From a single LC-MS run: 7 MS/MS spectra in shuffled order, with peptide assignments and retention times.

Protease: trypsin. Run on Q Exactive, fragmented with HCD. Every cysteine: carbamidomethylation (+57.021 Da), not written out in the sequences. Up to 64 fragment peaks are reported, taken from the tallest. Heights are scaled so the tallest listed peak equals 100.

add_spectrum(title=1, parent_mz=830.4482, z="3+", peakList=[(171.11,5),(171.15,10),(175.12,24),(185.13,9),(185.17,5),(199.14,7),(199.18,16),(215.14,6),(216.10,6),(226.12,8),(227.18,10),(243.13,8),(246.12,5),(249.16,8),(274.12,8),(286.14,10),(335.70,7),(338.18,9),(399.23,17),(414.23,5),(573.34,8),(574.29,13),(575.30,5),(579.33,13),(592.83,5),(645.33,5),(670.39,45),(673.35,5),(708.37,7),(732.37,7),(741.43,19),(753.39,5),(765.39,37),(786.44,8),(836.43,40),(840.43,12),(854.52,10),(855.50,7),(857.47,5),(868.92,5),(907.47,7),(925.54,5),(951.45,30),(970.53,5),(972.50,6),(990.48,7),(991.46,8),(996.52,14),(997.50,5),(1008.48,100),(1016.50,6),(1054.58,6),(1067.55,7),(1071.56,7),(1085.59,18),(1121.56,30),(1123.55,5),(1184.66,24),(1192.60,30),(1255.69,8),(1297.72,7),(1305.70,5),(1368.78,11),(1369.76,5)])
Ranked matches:
1. IGIDLGGTKTEVIALGDAGEQLYR [99%]
Annotated peaks:
171.11 → b2
175.12 → y1
185.13 → int IA
216.10 → int GGT
286.14 → int GID
338.18 → y2
399.23 → b4
579.33 → y4
592.83 → b12++
708.37 → y5
741.43 → b15++
765.39 → y6
836.43 → y7
855.50 → b9
951.45 → y8
990.48 → y9-H2O
991.46 → y9-NH3
1008.48 → y9
1085.59 → b11
1121.56 → y10
1184.66 → b12
1192.60 → y11
1297.72 → b13
1305.70 → y12
1368.78 → b14
tR = 40.5 min

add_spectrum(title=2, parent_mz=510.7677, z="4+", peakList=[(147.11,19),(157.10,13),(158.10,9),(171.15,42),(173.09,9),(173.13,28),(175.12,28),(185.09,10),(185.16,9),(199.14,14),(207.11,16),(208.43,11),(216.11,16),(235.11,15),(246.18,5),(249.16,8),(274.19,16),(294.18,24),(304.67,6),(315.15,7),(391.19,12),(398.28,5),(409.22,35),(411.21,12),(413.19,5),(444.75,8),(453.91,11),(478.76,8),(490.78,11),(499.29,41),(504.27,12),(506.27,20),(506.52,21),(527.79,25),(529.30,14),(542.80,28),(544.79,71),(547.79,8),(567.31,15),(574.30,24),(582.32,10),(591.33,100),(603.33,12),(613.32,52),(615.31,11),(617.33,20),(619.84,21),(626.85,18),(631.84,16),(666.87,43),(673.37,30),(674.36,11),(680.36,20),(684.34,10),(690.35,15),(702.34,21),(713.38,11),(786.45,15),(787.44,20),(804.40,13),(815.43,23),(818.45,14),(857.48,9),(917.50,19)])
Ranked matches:
1. ESRIESLHAEREVLSER [99%]
Annotated peaks:
158.10 → y1-NH3
175.12 → y1
391.19 → y3
409.22 → y10+++
444.75 → y7++
504.27 → y4
506.27 → precursor-H2O++++
506.52 → precursor-NH3++++
544.79 → y9++
613.32 → y10++
615.31 → b5
702.34 → b6
713.38 → y12++
787.44 → a7
815.43 → b7
tR = 17.6 min

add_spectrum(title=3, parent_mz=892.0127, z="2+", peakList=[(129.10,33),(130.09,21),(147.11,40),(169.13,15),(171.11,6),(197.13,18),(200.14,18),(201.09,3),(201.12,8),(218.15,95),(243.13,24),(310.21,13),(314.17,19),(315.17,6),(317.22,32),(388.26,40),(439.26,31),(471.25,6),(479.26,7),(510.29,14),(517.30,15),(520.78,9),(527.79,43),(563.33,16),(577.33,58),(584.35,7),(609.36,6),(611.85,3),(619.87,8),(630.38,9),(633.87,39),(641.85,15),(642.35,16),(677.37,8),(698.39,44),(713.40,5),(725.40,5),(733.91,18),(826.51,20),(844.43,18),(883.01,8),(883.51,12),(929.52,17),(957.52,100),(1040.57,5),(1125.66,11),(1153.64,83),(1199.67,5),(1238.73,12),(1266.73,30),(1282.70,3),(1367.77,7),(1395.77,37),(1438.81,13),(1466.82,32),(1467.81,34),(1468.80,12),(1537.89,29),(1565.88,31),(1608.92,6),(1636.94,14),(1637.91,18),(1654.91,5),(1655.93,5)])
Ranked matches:
1. ISNIREMLPVLEAVAK [99%]
Annotated peaks:
129.10 → y1-H2O
130.09 → y1-NH3
147.11 → y1
169.13 → int PV-CO
171.11 → int AV
197.13 → int PV
200.14 → y2-H2O
201.09 → int EA
201.12 → b2
218.15 → y2
243.13 → int LE
310.21 → int LPV
314.17 → int LEA
315.17 → b3
317.22 → y3
388.26 → y4
439.26 → int PVLE
479.26 → b8++
510.29 → int PVLEA
517.30 → y5
527.79 → b9++
577.33 → b10++
584.35 → b5
609.36 → int PVLEAV
630.38 → y6
633.87 → b11++
698.39 → b12++
713.40 → b6
733.91 → b13++
826.51 → y8
844.43 → b7
883.01 → precursor-H2O++
883.51 → precursor-NH3++
929.52 → a8
957.52 → b8
1153.64 → b10
1199.67 → y11
1238.73 → a11
1266.73 → b11
1367.77 → a12
1395.77 → b12
1438.81 → a13
1466.82 → b13
1467.81 → b13 iso1
1537.89 → a14
1565.88 → b14
tR = 40.7 min

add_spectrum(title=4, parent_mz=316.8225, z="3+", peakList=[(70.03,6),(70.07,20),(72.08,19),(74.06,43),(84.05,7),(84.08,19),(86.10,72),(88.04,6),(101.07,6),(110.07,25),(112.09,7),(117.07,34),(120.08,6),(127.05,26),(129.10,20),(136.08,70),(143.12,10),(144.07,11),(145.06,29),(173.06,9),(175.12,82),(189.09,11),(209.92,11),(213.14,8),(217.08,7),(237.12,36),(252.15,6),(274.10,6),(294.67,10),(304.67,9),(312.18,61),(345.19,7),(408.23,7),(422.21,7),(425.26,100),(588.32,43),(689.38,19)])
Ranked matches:
1. SGDTYLHR [99%]
Annotated peaks:
74.06 → immonium T
86.10 → immonium L/I
88.04 → immonium D
110.07 → immonium H
112.09 → immonium R-NH3
117.07 → a2
127.05 → b2-H2O
136.08 → immonium Y
145.06 → b2
173.06 → int GD
175.12 → y1
189.09 → int DT-CO
213.14 → y3++
217.08 → int DT
274.10 → int GDT
294.67 → y4++
312.18 → y2
345.19 → y5++
422.21 → y7-H2O++
425.26 → y3
588.32 → y4
689.38 → y5
tR = 6.3 min

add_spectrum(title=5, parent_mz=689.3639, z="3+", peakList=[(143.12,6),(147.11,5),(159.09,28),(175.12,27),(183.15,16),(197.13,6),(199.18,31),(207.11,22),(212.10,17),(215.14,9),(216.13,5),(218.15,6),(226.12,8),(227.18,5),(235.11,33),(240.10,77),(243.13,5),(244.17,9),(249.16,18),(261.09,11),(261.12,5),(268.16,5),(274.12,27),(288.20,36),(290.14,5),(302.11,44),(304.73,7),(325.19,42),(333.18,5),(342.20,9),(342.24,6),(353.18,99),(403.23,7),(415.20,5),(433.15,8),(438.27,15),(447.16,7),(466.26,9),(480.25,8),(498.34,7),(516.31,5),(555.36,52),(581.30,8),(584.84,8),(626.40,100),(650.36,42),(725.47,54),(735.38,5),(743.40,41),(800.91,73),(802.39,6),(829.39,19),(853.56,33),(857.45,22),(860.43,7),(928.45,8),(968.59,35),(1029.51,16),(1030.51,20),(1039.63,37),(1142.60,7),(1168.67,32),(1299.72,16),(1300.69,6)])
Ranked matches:
1. (-17.03)-QQLIDWMEADKVAGPLLR [99%]
Annotated peaks:
159.09 → immonium W
175.12 → y1
199.18 → int LI-CO
212.10 → a2
226.12 → int AGP
227.18 → int LI
240.10 → b2
274.12 → int DW-CO
288.20 → y2
302.11 → int DW
325.19 → a3
342.20 → int LID
353.18 → b3
415.20 → int IDW
433.15 → int DWM
438.27 → a4
466.26 → b4
498.34 → y4
555.36 → y5
581.30 → b5
584.84 → y11++
626.40 → y6
650.36 → y12++
725.47 → y7
743.40 → y13++
800.91 → y14++
853.56 → y8
857.45 → y15++
968.59 → y9
1039.63 → y10
1168.67 → y11
tR = 49.2 min

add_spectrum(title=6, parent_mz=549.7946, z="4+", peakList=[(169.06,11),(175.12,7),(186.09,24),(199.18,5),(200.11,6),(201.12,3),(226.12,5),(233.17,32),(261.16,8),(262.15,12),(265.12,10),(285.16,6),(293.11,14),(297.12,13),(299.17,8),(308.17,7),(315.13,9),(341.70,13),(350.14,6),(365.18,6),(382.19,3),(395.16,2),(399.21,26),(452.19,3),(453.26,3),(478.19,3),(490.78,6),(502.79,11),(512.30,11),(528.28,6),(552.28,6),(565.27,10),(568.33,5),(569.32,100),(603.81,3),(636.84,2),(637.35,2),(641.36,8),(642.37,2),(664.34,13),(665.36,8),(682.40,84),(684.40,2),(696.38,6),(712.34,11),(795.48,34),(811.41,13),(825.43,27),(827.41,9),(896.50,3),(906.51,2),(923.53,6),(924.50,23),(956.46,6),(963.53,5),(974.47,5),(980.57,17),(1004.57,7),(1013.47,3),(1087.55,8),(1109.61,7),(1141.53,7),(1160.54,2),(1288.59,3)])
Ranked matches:
1. LFLGHGAEVYEGQIIGIHSR [99%]
Annotated peaks:
175.12 → y1
186.09 → int GQ
200.11 → y3++
233.17 → a2
261.16 → b2
262.15 → y2
265.12 → int YE-CO
285.16 → y5++
293.11 → int YE
297.12 → int EGQ-H2O
299.17 → int GQI
308.17 → int LGH
315.13 → int EGQ
341.70 → y6++
350.14 → int YEG
382.19 → y3-NH3
395.16 → int HGAE
399.21 → y3
453.26 → y8-H2O++
478.19 → int YEGQ
490.78 → y9++
512.30 → y4
552.28 → y5-NH3
568.33 → b5
569.32 → y5
636.84 → y11++
665.36 → y6-NH3
682.40 → y6
696.38 → b7
795.48 → y7
825.43 → b8
896.50 → a9
906.51 → y8-NH3
923.53 → y8
924.50 → b9
963.53 → y9-NH3
980.57 → y9
1087.55 → b10
1109.61 → y10
tR = 31.5 min

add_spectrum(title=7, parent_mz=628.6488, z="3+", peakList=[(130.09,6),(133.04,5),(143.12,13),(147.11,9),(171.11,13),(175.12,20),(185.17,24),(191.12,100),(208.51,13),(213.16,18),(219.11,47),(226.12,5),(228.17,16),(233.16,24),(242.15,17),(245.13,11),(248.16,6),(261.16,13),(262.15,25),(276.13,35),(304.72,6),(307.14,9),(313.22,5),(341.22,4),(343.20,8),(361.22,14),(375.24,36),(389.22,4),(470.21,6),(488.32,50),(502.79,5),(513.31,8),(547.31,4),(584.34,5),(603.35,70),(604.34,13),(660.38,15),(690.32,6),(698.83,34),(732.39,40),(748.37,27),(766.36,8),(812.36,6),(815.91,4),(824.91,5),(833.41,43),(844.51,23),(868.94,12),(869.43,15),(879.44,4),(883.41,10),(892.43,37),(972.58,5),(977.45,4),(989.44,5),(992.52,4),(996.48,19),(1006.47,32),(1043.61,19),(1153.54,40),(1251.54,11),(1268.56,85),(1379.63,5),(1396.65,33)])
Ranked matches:
1. FAGLVKDFNCEDIISR [99%]
Annotated peaks:
133.04 → immonium C(cam)
143.12 → int GL-CO
171.11 → int GL
175.12 → y1
185.17 → int LV-CO
191.12 → a2
213.16 → int LV
219.11 → b2
228.17 → int VK
242.15 → int AGL
245.13 → y2-NH3
262.15 → y2
276.13 → b3
341.22 → int AGLV
343.20 → int VKD
361.22 → a4
375.24 → y3
389.22 → b4
488.32 → y4
603.35 → y5
690.32 → y11-NH3++
698.83 → y11++
732.39 → y6
748.37 → y12++
824.91 → y14-NH3++
833.41 → y14++
868.94 → y15++
892.43 → y7
989.44 → y8-NH3
992.52 → b9
1006.47 → y8
1153.54 → y9
1251.54 → y10-NH3
1268.56 → y10
1379.63 → y11-NH3
1396.65 → y11
tR = 32.6 min